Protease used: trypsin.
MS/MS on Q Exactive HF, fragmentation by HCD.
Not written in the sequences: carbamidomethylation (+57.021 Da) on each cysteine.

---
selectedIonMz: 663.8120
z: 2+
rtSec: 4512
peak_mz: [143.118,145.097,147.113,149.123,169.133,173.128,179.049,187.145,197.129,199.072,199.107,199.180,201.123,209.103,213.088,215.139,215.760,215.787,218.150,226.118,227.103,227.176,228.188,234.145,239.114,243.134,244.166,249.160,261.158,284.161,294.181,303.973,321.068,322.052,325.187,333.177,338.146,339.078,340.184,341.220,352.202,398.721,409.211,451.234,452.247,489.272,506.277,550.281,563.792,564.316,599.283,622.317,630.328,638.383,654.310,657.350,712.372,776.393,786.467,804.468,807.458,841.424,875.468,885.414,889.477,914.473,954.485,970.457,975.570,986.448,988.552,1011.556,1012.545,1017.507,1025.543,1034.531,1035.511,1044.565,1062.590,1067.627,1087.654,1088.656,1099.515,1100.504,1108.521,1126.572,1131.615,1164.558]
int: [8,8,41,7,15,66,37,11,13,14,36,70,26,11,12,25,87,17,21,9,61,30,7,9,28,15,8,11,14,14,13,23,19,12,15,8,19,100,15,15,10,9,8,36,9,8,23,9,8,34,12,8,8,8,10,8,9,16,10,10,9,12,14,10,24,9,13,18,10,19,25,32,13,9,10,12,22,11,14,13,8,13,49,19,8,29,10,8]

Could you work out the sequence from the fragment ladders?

Converting the precursor at m/z 663.8120 (2+) to neutral mass gives 1325.609 Da.

b series | from N-terminus | start H+ (1.007):
b2 209.103: +208.096 = maybe A + H; order not shown
b3 338.146: +129.043 = E
b4 451.234: +113.088 = L/I
b5 564.316: +113.082 = L/I
b7 776.393: +212.077 = maybe D + P; order not shown
b8 889.477: +113.084 = L/I
b9 988.552: +99.075 = V
Beyond the last b ion, up to the whole peptide (MH+, less water): 320.05 = tentatively C(+57.02) + C(+57.02)

So far the sequence reads [208.096]ELL[212.077]LV[320.05], with masses in place of the unread parts. I and L are not distinguished.

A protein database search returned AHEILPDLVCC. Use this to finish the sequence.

- AH: calculated 208.096, observed 208.096
- PD: calculated 212.080, observed 212.077
- C[Carbamidomethyl]C[Carbamidomethyl]: calculated 320.061, observed 320.05
Total: 1325.611 Da calculated, 1325.609 Da from the precursor.

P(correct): 0.99
Peaks accounted for: y1 (179.05) | y2 (339.08) | b2 (209.10) | b3 (338.15) | b4 (451.23) | b5 (564.32) | b7 (776.39) | b8 (889.48) | b9 (988.55) | y2-H2O (321.07) | y9-H2O (1100.50)